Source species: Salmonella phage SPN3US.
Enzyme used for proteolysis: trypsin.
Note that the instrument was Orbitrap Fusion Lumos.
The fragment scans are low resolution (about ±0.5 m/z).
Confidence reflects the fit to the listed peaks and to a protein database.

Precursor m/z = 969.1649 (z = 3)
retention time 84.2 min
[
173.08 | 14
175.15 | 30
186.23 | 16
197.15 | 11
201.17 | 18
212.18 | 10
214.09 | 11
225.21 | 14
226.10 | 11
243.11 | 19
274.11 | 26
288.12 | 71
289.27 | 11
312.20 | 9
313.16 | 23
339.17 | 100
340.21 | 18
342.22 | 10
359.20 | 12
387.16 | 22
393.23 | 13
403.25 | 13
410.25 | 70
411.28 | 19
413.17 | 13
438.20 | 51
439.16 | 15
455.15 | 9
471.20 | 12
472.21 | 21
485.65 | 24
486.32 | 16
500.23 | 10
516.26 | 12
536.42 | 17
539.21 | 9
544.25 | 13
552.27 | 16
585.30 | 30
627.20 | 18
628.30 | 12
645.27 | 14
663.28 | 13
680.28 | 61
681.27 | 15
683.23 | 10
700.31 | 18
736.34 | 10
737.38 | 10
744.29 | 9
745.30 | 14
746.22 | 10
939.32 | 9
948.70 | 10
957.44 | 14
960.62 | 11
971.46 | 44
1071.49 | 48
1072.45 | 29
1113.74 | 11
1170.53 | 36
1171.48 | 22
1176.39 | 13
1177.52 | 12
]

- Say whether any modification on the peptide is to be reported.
  Reportable modification: yes; cyclisation to pyroglutamate on the N-terminus.

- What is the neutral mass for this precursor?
  (m/z − 1.00728) × 3 = 2904.473 Da.

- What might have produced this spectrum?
  [-17.0265]-QLNVNQPNTPFGGGQTVVTPQTQIDLR (99%)

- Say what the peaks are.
  y1 at 175.15; a2 at 197.15; b2 at 225.21; y2 at 288.12; b3 at 339.17; y3 at 403.25; b4 at 438.20; b4 M+1 at 439.16; y4 at 516.26; y9^2 at 536.42; b5 at 552.27; b6-NH3 at 663.28; b6 at 680.28; b6 M+1 at 681.27; y6 at 745.30; y18^2 at 957.44; y9 at 1071.49; y21^2 at 1113.74; y10 at 1170.53; y10 M+1 at 1171.48

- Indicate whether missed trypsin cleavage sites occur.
  No missed cleavages.

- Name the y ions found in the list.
  y1, y2, y3, y4, y6, y9, y10, y18 and y21.

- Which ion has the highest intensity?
  Ion: b3. m/z: 339.17. Corresponds to the first 3 residues (QLN), charge 1+.

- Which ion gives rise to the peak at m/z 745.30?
  The signal at m/z 745.30 corresponds to y6, namely the last 6 residues (TQIDLR), charge 1+.